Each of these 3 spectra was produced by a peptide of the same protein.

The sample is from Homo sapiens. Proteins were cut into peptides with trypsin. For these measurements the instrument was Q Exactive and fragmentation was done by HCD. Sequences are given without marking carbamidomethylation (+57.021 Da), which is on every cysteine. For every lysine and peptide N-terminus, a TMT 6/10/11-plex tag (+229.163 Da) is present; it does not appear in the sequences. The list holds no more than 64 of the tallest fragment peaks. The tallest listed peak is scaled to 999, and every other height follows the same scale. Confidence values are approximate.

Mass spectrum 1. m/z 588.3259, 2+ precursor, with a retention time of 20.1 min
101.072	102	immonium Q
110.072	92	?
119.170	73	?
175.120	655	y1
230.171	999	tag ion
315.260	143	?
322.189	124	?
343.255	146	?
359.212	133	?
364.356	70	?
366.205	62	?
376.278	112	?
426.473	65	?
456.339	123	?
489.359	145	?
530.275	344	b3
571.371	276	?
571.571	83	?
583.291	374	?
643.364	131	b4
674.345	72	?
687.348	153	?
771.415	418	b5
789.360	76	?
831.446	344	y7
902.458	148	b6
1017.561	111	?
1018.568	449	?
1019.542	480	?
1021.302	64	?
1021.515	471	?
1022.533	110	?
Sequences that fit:
- DGQLQMVR, 98%

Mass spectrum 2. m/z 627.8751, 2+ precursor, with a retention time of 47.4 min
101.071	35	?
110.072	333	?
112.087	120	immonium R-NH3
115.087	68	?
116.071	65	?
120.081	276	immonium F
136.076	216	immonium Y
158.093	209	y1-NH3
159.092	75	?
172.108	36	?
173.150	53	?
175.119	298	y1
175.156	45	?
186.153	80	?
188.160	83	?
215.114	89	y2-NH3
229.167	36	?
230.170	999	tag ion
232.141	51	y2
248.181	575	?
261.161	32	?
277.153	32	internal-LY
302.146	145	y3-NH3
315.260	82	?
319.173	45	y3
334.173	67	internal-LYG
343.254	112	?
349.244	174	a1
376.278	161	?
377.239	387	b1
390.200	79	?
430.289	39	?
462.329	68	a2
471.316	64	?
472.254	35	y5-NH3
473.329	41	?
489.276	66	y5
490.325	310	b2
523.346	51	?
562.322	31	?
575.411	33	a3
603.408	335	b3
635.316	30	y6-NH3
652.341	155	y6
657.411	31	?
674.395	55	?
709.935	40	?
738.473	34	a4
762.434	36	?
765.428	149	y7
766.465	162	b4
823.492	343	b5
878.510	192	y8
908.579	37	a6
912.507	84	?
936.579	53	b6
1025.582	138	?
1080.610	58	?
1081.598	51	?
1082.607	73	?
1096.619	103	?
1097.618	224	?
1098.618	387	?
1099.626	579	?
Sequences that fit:
- FLLYGLSGR, 99%

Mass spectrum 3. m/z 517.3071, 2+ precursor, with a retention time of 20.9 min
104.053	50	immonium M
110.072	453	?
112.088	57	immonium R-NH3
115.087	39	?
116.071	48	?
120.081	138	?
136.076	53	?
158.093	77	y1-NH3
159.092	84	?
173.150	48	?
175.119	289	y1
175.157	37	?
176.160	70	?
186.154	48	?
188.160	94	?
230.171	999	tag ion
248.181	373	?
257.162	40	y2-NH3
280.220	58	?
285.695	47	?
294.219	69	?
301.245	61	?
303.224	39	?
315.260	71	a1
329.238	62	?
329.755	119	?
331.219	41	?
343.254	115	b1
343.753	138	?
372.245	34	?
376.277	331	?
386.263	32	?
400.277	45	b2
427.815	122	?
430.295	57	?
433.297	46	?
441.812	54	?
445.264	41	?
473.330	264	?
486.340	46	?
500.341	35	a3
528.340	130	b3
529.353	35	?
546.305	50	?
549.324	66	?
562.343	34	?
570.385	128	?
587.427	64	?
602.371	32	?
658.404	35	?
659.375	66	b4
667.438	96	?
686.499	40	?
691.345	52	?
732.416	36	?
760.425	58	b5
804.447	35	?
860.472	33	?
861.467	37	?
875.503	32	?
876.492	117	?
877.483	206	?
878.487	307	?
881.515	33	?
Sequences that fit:
- LGQMTVR, 98%

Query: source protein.
Tenascin-X (TNXB, P22105).